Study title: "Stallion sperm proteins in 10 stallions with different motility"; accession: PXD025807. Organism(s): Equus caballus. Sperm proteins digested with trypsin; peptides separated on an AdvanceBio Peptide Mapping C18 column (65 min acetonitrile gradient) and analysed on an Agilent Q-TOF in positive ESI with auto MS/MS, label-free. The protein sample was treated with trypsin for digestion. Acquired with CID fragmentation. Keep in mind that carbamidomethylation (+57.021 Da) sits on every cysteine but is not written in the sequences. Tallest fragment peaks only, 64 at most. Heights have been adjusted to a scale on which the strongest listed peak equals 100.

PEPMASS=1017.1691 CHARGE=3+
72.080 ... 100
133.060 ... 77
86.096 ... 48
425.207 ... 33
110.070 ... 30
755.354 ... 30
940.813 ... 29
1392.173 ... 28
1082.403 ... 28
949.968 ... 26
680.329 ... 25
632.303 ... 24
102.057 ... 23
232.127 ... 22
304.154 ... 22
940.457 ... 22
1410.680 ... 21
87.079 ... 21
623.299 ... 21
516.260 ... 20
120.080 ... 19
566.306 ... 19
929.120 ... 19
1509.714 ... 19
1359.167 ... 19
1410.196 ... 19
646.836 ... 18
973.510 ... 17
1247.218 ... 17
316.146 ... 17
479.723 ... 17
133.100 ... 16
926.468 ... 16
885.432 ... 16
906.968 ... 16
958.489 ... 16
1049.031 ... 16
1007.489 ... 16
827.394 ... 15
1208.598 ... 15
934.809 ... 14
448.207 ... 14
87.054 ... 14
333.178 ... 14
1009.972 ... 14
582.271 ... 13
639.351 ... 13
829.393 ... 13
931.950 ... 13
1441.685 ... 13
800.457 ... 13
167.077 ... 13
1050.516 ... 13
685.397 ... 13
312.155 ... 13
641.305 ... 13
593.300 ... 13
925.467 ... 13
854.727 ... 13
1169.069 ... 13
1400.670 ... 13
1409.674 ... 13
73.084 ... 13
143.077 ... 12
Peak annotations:
m/z 72.080: immonium V
m/z 73.084: immonium V isotope
m/z 86.096: immonium L/I
m/z 87.054: immonium N
m/z 110.070: immonium H
m/z 120.080: immonium F
m/z 133.060: y1+
m/z 232.127: y2+
m/z 316.146: y3-NH3+
m/z 333.178: y3+
m/z 425.207: b4+
m/z 448.207: y4+
m/z 582.271: b12-NH3++
m/z 632.303: b13-H2O++
m/z 641.305: b13++
m/z 680.329: y6-H2O+
m/z 755.354: b15++
m/z 885.432: b17++
m/z 925.467: y8+
m/z 926.468: y16-H2O++
m/z 940.457: b18-H2O++
m/z 1359.167: b25++
m/z 1400.670: b26-H2O++
m/z 1409.674: b26++
m/z 1509.714: b15+
Proposed peptide: SVHTPDIGGQSTTLDFIQNIINHIDTVN [90%]
Modified residues: none
Mass error: -9.8 ppm
Explained intensity: 49%
Bonds covered: 9 of 27
Source protein: Isopropylmalate dehydrogenase-like domain-containing protein (LOC102148971, A0A9L0TBQ5)
Location: 356-383
Species: Equus caballus
Measured neutral mass: 3048.485 Da